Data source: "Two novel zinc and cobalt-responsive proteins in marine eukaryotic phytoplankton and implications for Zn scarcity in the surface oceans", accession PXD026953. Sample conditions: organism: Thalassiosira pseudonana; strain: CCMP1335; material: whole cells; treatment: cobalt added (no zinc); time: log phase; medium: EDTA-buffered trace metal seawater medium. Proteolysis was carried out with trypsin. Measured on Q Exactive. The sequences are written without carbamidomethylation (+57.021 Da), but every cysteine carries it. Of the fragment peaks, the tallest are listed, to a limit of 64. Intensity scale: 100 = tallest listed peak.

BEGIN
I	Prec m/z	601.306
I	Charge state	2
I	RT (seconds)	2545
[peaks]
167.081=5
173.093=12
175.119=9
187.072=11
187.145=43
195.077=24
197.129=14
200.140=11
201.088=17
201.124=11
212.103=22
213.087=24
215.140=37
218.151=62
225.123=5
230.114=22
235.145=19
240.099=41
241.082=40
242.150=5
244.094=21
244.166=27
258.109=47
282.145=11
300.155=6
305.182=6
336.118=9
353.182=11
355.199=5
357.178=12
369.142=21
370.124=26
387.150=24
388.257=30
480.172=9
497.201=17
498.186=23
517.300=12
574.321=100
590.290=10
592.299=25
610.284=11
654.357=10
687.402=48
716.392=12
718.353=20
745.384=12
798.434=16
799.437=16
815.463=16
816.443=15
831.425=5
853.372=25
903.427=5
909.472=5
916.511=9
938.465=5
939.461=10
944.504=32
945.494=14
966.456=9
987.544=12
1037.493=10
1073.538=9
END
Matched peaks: 218.15: y2, 388.26: y4, 517.30: y5, 574.32: y6, 687.40: y7, 815.46: y8, 944.50: y9, 1073.54: y10, 258.11: b2, 387.15: b3, 200.14: y2-H2O, 201.12: y2-NH3, 798.43: y8-NH3, 240.10: b2-H2O, 241.08: b2-NH3, 369.14: b3-H2O, 370.12: b3-NH3, 497.20: b4-H2O, 498.19: b4-NH3, 610.28: b5-H2O, 853.37: b8-H2O, 966.46: b9-H2O, 1037.49: b10-H2O, 230.11: a2, 592.30: precursor-H2O 2+, 187.07: int. GE, 242.15: int. QL, 244.09: int. GEG, 282.15: int. LGE-H2O, 300.16: int. LGE, 357.18: int. LGEG, 799.44: y8-NH3 iso1
Candidate: QEEQLGEGIAK
Reliability: very strong
Modified residues: none
Molecular formula: C50H84N14O20
Theoretical neutral mass: 1200.5986 Da
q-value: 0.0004
Protein: Phosphomannomutase (PMM1, B8BZK1)
Position in protein: 54-64
Order not fixed by the main ion series: G8-I9, A10-K11